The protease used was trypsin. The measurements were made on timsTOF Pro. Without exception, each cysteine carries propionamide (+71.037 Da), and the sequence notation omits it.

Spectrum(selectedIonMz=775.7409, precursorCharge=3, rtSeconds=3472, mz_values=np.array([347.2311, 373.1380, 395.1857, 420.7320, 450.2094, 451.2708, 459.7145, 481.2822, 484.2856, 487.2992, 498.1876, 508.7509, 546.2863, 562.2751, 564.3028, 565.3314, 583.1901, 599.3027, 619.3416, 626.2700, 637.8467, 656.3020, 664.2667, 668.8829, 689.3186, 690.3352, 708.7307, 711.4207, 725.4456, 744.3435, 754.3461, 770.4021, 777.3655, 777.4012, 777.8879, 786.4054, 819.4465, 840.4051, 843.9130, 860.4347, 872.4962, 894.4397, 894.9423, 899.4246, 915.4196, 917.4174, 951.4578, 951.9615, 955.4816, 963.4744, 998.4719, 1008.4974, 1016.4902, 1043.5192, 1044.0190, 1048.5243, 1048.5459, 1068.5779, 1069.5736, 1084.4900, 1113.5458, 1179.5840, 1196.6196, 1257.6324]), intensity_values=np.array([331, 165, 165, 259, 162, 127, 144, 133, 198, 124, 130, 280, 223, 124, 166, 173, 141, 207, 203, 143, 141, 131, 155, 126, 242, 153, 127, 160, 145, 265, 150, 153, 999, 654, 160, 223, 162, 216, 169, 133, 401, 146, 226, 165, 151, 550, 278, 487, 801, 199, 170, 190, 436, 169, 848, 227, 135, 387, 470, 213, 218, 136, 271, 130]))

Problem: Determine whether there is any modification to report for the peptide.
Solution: Yes, it is modified: deamidation on N13.

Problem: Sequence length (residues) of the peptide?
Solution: Number of residues: 20.

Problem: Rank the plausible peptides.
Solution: SDKDLETQVIQLN[+0.9840]EQVHSLK (confidence 95%)

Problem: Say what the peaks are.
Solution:
  347.2311 y3
  484.2856 y4
  711.4207 y6
  420.7320 y7²⁺
  955.4816 y8
  1068.5779 y9
  1196.6196 y10
  819.4465 y14²⁺
  395.1857 b7²⁺
  917.4174 b8
  1016.4902 b9
  508.7509 b9²⁺
  1257.6324 b11
  1179.5840 y10-NH3
  899.4246 b8-H2O
  450.2094 b8-H2O²⁺
  998.4719 b9-H2O
  373.1380 int. N[+0.9840]EQ
  1069.5736 y9+i

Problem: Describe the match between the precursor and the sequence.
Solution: The error is +6.4 ppm relative to the theoretical m/z of 775.7359.

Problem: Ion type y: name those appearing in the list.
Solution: y3, y4, y6, y7, y8, y9, y10 and y14.